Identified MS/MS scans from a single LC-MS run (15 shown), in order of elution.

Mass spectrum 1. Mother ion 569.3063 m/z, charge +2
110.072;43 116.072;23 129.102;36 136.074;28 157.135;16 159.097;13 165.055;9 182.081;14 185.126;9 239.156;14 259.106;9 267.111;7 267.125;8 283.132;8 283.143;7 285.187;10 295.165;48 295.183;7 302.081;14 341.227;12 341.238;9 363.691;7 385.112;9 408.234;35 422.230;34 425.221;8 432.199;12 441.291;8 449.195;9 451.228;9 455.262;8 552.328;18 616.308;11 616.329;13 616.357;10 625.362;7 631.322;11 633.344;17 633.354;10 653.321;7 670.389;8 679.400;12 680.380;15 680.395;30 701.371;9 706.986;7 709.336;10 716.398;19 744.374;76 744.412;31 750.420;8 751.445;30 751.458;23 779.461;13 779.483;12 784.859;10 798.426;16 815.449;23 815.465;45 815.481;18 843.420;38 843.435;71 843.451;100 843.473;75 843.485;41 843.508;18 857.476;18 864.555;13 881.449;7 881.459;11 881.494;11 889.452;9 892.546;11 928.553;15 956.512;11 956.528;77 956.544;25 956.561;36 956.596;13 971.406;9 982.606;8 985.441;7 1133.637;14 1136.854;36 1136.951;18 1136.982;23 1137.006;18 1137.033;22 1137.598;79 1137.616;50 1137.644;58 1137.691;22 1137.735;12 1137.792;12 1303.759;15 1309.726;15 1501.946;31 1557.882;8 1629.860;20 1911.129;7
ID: ALRQM(+15.99)QVLY
Conf.: 0.99
Mods: oxidation on M5
Formula: C50H84N14O14S
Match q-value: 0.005
Taxon: Homo sapiens
Neutral mass: 1136.598 Da
Annotation: b7 at 843.451; b8 at 956.528; b6 at 744.374; y2 at 295.165; b7^2 at 422.230; imm. Y at 136.074; a7 at 815.449; b5-64 at 552.328; a2 at 157.135; b6-64 at 680.380; y1 at 182.081; b5 at 616.329; b3 at 341.227; int RQM(+15.99) at 432.199; b2 at 185.126; b6-18^2 at 363.691

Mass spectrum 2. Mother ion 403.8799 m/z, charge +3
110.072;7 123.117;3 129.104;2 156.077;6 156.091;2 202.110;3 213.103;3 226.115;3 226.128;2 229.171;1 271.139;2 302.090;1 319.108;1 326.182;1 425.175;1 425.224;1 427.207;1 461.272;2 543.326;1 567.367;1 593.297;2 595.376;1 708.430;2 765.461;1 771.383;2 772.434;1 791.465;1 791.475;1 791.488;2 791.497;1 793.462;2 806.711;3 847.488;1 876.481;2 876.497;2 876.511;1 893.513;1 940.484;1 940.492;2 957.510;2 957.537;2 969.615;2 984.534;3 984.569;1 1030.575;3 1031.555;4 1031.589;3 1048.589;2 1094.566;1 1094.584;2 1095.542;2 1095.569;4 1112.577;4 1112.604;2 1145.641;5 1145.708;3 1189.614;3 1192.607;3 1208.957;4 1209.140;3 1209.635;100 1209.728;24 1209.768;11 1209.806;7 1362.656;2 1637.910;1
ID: PQEM(+15.99)LRLLGH
Conf.: 0.90
Mods: oxidation on M4
Formula: C52H88N16O15S
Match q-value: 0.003
Taxon: Homo sapiens
Neutral mass: 1208.618 Da
Annotation: p at 1209.635; imm. H at 110.072; y1 at 156.077; y9 at 1112.577; y9-17 at 1095.569; y8 at 984.534; b2 at 226.115; b6 at 771.383; y9-18 at 1094.584; y7-64 at 791.488; y9-64 at 1048.589; y3 at 326.182; y5 at 595.376

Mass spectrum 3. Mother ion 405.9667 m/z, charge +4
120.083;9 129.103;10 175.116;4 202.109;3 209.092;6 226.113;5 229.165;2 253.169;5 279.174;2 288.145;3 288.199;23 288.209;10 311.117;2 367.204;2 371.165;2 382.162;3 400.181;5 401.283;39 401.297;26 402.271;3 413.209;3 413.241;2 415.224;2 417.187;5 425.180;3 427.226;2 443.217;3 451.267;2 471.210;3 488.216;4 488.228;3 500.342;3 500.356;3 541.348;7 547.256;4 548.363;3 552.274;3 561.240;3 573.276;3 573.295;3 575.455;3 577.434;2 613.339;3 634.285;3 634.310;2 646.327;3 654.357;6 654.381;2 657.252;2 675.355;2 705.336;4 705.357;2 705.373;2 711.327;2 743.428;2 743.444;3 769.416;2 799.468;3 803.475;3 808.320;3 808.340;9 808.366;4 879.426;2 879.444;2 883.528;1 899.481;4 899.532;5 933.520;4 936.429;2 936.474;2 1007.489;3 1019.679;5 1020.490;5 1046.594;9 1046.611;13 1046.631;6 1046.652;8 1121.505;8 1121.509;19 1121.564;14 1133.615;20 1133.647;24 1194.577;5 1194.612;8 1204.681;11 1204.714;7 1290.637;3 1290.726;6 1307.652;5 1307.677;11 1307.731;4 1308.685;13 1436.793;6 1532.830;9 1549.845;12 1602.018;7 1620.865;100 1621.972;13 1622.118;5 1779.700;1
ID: ANKCASFRENVLRI
Conf.: 0.99
Mods: none
Formula: C69H117N23O20S
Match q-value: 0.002
Taxon: Bos taurus
Neutral mass: 1619.838 Da
Annotation: p at 1620.865; y3 at 401.283; y9 at 1133.647; y2 at 288.199; b10 at 1121.509; y11 iso1 at 1308.685; y8 at 1046.611; y13 at 1549.845; y11 at 1307.677; y10 at 1204.681; y13-17 at 1532.830; imm. F at 120.083; y11^2 at 654.357; y7 at 899.532; b4 at 417.187; y11-17 at 1290.637; b9 at 1007.489; y4 at 500.356; b5-17 at 471.210; b5 at 488.228; y6 at 743.444

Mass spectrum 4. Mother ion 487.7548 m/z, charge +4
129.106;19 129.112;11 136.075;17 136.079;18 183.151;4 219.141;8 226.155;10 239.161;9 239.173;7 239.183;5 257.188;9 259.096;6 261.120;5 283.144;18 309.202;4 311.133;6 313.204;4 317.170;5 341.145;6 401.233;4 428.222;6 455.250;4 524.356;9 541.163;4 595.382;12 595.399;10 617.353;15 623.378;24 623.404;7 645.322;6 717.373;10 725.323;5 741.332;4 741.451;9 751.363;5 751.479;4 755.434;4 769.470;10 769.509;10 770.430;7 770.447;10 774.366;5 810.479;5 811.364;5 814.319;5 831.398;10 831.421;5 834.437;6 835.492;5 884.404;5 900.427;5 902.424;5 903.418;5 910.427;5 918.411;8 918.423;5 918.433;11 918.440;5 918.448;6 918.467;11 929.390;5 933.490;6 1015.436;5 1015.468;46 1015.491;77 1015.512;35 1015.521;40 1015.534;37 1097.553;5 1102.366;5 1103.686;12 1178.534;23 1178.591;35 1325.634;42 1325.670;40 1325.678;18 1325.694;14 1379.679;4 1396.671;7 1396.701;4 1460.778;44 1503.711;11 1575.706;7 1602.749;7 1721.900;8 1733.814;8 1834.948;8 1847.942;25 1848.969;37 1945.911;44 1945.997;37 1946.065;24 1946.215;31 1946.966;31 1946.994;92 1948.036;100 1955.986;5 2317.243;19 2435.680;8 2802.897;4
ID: VPKNIAFYPSNHERYL
Conf.: 0.99
Mods: none
Formula: C91H134N24O24
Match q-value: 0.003
Taxon: Homo sapiens
Neutral mass: 1946.990 Da
Annotation: y8 at 1015.491; y10 at 1325.634; y15 at 1848.969; b6 at 623.378; imm. Y at 136.075; a6 at 595.399; b7 at 770.447; y5 at 717.373; y11 at 1396.671; y7-18 at 900.427; y6 at 831.421; y7 at 918.440

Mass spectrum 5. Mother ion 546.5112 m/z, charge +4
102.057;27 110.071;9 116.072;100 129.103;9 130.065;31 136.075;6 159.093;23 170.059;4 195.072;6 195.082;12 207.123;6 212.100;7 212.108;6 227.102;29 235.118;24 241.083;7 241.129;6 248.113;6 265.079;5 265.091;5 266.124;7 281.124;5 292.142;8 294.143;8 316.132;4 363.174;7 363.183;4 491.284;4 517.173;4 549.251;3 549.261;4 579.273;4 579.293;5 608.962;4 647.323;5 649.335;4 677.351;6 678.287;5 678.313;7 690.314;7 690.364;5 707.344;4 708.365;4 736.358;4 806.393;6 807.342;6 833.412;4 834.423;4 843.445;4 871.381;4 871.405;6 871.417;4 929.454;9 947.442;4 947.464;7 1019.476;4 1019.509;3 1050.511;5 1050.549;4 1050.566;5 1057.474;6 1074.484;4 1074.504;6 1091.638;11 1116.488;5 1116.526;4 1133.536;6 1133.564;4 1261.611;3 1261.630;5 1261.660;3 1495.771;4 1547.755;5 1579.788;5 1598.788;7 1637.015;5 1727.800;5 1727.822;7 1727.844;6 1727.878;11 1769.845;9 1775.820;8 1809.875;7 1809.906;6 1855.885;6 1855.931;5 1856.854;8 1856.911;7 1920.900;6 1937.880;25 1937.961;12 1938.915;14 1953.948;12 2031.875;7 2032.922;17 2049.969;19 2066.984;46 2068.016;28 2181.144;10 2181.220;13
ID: NPSVTRYEWKPHGAWEEP
Conf.: 0.90
Mods: none
Formula: C100H139N27O29
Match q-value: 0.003
Taxon: Homo sapiens
Neutral mass: 2182.016 Da
Annotation: y1 at 116.072; y2-18 at 227.102; imm. W at 159.093; b17-18 at 2049.969; b16 at 1938.915; y16-18 at 1953.948; imm. H at 110.071; b8-18 at 929.454; int PHG at 292.142; int HGA at 266.124; b15 at 1809.875; b8 at 947.464; b2 at 212.100; int PHGA at 363.174; b16-18 at 1920.900; imm. Y at 136.075; b9 at 1133.536; y7-18 at 807.342; b3-18 at 281.124; b10 at 1261.630; y9 at 1050.511; b12 at 1495.771; b9-17 at 1116.526

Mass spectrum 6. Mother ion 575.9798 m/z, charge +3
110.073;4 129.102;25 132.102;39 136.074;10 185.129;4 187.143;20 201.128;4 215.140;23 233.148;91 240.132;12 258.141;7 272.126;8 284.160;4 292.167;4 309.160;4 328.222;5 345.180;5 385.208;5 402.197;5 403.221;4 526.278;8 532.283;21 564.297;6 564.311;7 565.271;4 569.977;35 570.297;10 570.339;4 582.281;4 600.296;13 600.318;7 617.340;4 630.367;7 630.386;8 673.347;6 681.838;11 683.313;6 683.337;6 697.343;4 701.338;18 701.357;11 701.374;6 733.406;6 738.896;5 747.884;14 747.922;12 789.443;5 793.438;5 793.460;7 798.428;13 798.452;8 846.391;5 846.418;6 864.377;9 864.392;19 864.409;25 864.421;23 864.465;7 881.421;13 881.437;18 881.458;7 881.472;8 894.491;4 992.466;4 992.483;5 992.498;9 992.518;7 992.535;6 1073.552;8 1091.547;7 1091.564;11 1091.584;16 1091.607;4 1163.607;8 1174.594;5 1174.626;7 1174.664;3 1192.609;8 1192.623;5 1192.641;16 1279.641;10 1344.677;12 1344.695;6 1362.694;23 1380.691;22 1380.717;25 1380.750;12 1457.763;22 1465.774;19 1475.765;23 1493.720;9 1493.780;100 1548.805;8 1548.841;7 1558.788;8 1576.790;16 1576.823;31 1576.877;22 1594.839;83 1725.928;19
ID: KESGPTTYKVTSTLTI
Conf.: 0.99
Mods: none
Formula: C76H128N18O27
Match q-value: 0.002
Neutral mass: 1724.918 Da
Annotation: b14 at 1493.780; y2 at 233.148; b15 at 1594.839; y1 at 132.102; p-18^3 at 569.977; b15-18 at 1576.823; b8 at 864.409; b13-18 at 1362.694; y2-18 at 215.140; b14-18 at 1475.765; b13 at 1380.691; a14 at 1465.774; p at 1725.928; b7 at 701.338; b6 at 600.296; b2-18 at 240.132; b10 at 1091.564; b13-18^2 at 681.838; b12 at 1279.641; p-17^3 at 570.297; imm. Y at 136.074; b9 at 992.498; b10-18 at 1073.552; b2 at 258.141; b11-18 at 1174.626; b7-18 at 683.337; a7 at 673.347; y3-18 at 328.222; b3 at 345.180; b8-18 at 846.391; b11 at 1192.623; b4 at 402.197; b14-17^2 at 738.896; b6-18 at 582.281; y6-18 at 617.340

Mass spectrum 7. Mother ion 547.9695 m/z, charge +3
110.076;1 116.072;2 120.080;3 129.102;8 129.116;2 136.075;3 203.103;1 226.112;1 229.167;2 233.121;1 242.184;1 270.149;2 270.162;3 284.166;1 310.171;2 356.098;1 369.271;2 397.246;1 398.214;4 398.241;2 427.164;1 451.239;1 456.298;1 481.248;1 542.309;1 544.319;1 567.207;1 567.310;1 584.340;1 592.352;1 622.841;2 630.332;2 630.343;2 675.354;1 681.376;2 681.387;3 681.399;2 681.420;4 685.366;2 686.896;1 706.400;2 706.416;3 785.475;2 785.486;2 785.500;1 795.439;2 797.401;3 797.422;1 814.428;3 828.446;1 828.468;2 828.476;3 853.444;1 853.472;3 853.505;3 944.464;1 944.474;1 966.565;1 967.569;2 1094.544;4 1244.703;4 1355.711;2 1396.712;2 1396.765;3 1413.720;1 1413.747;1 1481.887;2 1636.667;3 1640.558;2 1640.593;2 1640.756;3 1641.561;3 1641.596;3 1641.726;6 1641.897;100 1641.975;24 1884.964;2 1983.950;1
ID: (+42.01)-ARQPYRFPQARIP
Conf.: 0.90
Mods: acetylation on the N-terminus
Formula: C75H116N24O18
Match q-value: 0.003
Taxon: Homo sapiens
Neutral mass: 1640.887 Da
Annotation: p at 1641.897; y10 at 1244.703; b3 at 398.214; b6 at 814.428; imm. F at 120.080; imm. Y at 136.075; y7 at 828.476; b6-17 at 797.401; y11-17 at 1355.711; y6 at 681.399; b11-17 at 1396.712; y10^2 at 622.841; y1 at 116.072; b11 at 1413.747; y5 at 584.340; b7-17 at 944.474; y5-17^2 at 284.166; b7^2 at 481.248; y4 at 456.298

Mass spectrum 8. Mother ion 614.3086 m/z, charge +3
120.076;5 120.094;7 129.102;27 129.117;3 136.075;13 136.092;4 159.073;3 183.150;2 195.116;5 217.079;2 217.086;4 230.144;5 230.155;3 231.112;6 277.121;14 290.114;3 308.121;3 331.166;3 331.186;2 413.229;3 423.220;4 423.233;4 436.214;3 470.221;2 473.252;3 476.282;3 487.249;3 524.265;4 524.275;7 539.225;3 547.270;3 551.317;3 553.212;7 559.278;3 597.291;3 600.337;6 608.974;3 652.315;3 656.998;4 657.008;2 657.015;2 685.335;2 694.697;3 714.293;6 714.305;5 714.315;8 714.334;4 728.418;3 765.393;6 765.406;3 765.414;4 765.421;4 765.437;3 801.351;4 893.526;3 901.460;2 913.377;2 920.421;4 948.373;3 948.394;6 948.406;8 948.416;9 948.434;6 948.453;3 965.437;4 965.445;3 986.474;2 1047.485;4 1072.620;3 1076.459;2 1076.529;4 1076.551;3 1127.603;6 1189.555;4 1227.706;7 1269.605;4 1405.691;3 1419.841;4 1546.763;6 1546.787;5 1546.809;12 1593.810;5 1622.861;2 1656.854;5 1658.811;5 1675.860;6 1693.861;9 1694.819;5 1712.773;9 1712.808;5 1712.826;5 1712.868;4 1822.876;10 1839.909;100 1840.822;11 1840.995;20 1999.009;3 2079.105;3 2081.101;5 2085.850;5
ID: KGSYYDSFKLQTKEF
Conf.: 0.99
Mods: none
Formula: C86H125N19O26
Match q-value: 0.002
Taxon: Homo sapiens
Neutral mass: 1839.904 Da
Annotation: y2-18 at 277.121; imm. Y at 136.075; b8 at 948.406; y4 at 524.275; y9 at 1127.603; b13-17^2 at 765.393; b14 at 1675.860; b14-17 at 1658.811; b13 at 1546.787; b6 at 714.305; y14 at 1712.808; y14-18 at 1694.819; y3 at 423.220; b7 at 801.351; y6 at 765.414; b4 at 436.214; y7 at 893.526; y11 at 1405.691

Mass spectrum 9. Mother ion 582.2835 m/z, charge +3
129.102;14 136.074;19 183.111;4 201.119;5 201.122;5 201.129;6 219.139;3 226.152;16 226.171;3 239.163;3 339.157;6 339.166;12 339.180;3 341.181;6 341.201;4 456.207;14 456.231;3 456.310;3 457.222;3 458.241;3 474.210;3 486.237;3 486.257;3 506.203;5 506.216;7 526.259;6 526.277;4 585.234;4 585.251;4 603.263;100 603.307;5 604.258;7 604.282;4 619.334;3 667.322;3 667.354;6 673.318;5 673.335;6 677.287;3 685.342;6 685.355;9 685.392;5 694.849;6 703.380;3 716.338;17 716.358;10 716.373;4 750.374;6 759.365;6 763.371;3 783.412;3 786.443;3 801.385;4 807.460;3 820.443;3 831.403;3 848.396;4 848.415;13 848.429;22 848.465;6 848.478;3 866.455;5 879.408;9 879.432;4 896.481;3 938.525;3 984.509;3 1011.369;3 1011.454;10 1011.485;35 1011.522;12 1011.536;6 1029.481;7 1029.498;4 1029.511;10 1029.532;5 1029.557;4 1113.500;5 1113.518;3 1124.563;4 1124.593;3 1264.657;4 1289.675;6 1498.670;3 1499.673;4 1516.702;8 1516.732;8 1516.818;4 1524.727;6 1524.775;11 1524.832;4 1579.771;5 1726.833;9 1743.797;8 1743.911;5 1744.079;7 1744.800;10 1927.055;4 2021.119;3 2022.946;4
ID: EVQFKAYYLPKDDE
Conf.: 0.99
Mods: none
Formula: C81H117N17O26
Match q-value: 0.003
Taxon: Homo sapiens
Neutral mass: 1743.829 Da
Annotation: y5 at 603.263; b8-18 at 1011.485; b7-18 at 848.429; imm. Y at 136.074; y6 at 716.338; int PKDD at 456.207; b3-18 at 339.166; b6-18 at 685.355; y7 at 879.408; y12 at 1516.732; int PKD at 341.181; y11^2 at 694.849; y4 at 506.203; a2 at 201.122; b7 at 866.455; b13-18 at 1579.771; b8 at 1029.498; y5-18 at 585.251; b9-18 at 1124.563; y9 at 1113.518; b6 at 703.380; b4-18 at 486.237

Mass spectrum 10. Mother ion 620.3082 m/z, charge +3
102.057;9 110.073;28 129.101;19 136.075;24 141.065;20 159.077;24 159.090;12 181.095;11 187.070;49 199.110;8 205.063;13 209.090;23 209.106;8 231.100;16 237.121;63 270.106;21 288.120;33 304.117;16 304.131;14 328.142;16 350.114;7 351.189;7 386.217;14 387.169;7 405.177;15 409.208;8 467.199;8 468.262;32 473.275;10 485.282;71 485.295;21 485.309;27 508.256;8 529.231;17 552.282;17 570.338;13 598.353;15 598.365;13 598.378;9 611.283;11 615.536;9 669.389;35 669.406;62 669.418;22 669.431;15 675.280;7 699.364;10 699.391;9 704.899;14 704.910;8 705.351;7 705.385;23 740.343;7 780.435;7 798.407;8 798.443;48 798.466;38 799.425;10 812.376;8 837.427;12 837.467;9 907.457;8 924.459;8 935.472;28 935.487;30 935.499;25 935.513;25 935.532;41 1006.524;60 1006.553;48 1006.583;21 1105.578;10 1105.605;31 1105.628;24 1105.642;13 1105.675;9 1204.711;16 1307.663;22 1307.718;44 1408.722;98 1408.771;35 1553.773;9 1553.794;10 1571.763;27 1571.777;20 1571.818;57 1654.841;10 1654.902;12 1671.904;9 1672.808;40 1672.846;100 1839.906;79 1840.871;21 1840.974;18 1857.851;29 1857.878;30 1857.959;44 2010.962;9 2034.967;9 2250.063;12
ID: GETYTCVVAHEALPNRV
Conf.: 0.99
Mods: none
Formula: C80H127N23O26S
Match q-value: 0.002
Taxon: Homo sapiens
Neutral mass: 1857.903 Da
Annotation: y15 at 1672.846; y13 at 1408.722; y4 at 485.282; y6 at 669.406; y14 at 1571.818; b2 at 187.070; y9 at 1006.553; y7 at 798.443; b3 at 288.120; y8^2 at 468.262; y10 at 1105.605; imm. H at 110.073; y8 at 935.499; a2 at 159.077; imm. Y at 136.075; y12 at 1307.663; b3-18 at 270.106; int TCV at 304.131; y5 at 598.365; y15-18 at 1654.841; y14-18 at 1553.794; y7-18 at 780.435

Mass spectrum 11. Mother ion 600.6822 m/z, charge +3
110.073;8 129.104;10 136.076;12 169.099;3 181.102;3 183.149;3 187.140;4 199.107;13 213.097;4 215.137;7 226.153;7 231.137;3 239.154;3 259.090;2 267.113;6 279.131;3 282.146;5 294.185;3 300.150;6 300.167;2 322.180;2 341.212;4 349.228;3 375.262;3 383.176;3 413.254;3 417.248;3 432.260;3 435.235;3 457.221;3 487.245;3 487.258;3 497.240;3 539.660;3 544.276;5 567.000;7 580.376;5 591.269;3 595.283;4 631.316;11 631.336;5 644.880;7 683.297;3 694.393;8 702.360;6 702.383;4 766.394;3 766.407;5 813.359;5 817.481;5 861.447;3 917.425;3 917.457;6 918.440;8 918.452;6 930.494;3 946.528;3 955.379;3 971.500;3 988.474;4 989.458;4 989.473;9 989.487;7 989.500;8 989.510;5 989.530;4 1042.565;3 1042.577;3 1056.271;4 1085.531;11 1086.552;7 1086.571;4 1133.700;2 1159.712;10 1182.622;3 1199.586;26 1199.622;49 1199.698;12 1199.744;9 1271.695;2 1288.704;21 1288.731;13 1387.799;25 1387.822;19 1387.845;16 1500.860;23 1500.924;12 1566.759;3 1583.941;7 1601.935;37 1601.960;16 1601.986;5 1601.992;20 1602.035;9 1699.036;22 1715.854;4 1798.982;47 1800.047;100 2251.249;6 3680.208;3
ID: TPTLVEVSRSLGKVGTR
Conf.: 0.90
Mods: none
Formula: C77H138N24O25
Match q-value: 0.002
Taxon: Bos taurus
Neutral mass: 1799.025 Da
Annotation: y15 at 1601.935; y13 at 1387.799; y14 at 1500.860; y12 at 1288.731; b2 at 199.107; y11 at 1159.712; y13^2 at 694.393; y16^3 at 567.000; y15-18 at 1583.941; y12^2 at 644.880; b3 at 300.150; b3-18 at 282.146; y8 at 817.481; y4 at 432.260; y12-17 at 1271.695

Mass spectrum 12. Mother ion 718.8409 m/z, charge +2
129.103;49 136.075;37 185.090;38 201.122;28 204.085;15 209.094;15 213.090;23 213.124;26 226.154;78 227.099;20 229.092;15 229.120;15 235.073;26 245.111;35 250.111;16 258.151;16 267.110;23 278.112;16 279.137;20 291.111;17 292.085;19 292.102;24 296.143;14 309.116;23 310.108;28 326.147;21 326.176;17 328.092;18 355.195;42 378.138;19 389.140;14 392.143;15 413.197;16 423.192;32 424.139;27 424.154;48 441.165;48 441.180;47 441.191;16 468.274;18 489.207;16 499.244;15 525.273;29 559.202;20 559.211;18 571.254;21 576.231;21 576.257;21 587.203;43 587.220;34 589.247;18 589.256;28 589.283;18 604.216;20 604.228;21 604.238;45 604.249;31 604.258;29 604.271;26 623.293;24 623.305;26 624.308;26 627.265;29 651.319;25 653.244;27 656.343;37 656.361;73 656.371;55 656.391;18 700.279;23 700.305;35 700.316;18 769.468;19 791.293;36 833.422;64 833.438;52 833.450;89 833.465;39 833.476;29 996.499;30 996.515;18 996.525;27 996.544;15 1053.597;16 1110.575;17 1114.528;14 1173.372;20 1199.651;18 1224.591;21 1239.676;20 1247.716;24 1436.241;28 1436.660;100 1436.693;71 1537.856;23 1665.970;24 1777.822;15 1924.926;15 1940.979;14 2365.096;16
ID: DPNNYLPKESM(+15.99)L
Conf.: 0.90
Mods: oxidation on M11
Formula: C62H97N15O22S
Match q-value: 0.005
Taxon: Homo sapiens
Neutral mass: 1435.667 Da
Annotation: y6-64 at 656.361; y7 at 833.438; b4 at 441.180; b5 at 604.238; b5-17 at 587.203; a2 at 185.090; imm. Y at 136.075; b6-17 at 700.305; b3-17 at 310.108; b4-17 at 424.139; y5 at 623.305; b2 at 213.090; b3-18 at 309.116; y10 at 1224.591; b10-17^2 at 571.254; y2 at 279.137; y8 at 996.515

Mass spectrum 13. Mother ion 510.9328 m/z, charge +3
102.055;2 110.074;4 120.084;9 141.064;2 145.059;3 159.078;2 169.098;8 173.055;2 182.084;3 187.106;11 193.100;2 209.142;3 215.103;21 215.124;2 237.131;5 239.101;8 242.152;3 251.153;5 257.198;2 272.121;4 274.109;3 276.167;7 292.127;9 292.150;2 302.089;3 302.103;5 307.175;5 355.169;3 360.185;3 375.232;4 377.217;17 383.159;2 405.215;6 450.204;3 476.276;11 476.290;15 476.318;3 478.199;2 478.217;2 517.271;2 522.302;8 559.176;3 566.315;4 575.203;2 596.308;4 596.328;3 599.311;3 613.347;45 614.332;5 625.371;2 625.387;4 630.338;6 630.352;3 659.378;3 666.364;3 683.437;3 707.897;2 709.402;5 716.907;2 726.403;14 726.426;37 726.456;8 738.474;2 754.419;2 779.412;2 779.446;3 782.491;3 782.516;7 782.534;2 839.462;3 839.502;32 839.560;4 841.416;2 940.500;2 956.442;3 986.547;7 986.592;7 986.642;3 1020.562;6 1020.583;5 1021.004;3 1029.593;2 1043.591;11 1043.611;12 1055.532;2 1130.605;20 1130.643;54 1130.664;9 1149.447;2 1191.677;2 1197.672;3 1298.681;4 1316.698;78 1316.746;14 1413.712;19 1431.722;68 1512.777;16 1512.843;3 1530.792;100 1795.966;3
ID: VDGESGFLLHVTRT
Conf.: 0.99
Mods: none
Formula: C67H107N19O22
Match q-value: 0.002
Taxon: Homo sapiens
Neutral mass: 1529.777 Da
Annotation: p at 1530.792; y12 at 1316.698; y13 at 1431.722; y10 at 1130.643; y5 at 613.347; y6 at 726.426; y7 at 839.502; b2 at 215.103; y13-18 at 1413.712; y3 at 377.217; y4 at 476.276; a2 at 187.106; y9 at 1043.591; int SGF at 292.127; y9^2 at 522.302; y2 at 276.167; y8 at 986.592; int SGFL at 405.215; y11^2 at 630.338; y6-17 at 709.402; y5^2 at 307.175; int LH at 251.153; b3 at 272.121; imm. H at 110.074; y5-17 at 596.308; y12-18 at 1298.681; y3-17 at 360.185; int DG at 173.055; y1-18 at 102.055; b4-18 at 383.159; b10 at 1055.532

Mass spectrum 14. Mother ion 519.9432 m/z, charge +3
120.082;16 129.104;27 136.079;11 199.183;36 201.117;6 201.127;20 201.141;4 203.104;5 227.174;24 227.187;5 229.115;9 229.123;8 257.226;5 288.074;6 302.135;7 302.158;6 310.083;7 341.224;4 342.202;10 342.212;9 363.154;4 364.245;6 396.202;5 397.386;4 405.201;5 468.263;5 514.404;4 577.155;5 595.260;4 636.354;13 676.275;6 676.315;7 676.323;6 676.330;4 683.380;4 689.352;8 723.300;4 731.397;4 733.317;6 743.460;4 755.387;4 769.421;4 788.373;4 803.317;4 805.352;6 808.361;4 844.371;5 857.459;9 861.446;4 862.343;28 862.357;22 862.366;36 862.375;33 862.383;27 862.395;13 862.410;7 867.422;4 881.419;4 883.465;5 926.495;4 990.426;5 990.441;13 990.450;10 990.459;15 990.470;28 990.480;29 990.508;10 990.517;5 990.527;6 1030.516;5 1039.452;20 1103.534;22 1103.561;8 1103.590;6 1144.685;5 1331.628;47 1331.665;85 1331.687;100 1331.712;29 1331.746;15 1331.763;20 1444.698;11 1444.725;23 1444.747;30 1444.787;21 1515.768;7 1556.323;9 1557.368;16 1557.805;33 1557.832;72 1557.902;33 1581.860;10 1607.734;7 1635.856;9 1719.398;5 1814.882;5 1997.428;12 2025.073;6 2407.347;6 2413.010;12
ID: ILDIIKGEMSRPGE
Conf.: 0.99
Mods: none
Formula: C67H116N18O22S
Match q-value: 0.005
Taxon: Homo sapiens
Neutral mass: 1556.808 Da
Annotation: y12 at 1331.665; p at 1557.832; a2 at 199.183; y8 at 862.375; y13 at 1444.747; y9 at 990.470; b2 at 227.174; b3 at 342.202; y10 at 1103.561; y3 at 302.135; y6 at 676.315; y7 at 805.352; y8-18 at 844.371

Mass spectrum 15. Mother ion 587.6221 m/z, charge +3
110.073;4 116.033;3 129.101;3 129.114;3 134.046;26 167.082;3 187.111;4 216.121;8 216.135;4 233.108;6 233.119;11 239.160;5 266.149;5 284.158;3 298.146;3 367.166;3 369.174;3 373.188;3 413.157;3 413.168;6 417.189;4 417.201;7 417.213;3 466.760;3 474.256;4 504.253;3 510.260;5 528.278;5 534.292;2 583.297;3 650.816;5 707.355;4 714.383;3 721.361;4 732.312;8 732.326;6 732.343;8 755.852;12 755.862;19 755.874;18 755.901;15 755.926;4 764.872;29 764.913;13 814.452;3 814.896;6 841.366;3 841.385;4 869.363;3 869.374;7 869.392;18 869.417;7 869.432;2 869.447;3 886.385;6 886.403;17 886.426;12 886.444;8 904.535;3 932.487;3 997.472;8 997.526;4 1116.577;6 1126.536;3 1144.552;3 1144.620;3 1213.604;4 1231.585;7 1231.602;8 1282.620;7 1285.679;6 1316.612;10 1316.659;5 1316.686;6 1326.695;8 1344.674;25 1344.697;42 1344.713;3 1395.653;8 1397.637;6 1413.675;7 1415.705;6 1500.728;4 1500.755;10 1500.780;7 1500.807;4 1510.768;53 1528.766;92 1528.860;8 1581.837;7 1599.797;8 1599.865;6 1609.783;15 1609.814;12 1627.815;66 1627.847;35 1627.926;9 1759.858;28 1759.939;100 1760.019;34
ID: (-17.03)-QSVDYRHKFSLPSVD
Conf.: 0.99
Mods: cyclisation to pyroglutamate on the N-terminus
Formula: C79H117N21O25
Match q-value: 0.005
Taxon: Homo sapiens
Neutral mass: 1759.844 Da
Annotation: b13 at 1528.766; b14 at 1627.815; b13-18 at 1510.768; b13^2 at 764.872; y1 at 134.046; b11 at 1344.674; b7 at 869.392; b13-18^2 at 755.874; b14-18 at 1609.814; a13 at 1500.755; b8 at 997.472; y4 at 417.201; b10 at 1231.585; b6 at 732.326; b4 at 413.168; int PSV-18 at 266.149; b12^2 at 721.361; imm. H at 110.073; y1-18 at 116.033; b9 at 1144.552; b9-18 at 1126.536; imm. R at 129.114; int PSV at 284.158

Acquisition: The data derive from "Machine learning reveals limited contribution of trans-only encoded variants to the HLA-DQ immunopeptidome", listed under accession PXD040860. The sample was taken from Homo sapiens. Sample conditions: run type: fraction series; strain: IHW09072; material: HLA-homozygous B lymphoblastoid cells; medium: RPMI with 15% fetal bovine serum and sodium pyruvate; extract: HLA-DQ-bound peptides (SPVL3 antibody affinity eluate); fraction: RP-HPLC fraction 21. Proteolytic digestion was not part of the sample preparation. MS used: TripleTOF 5600.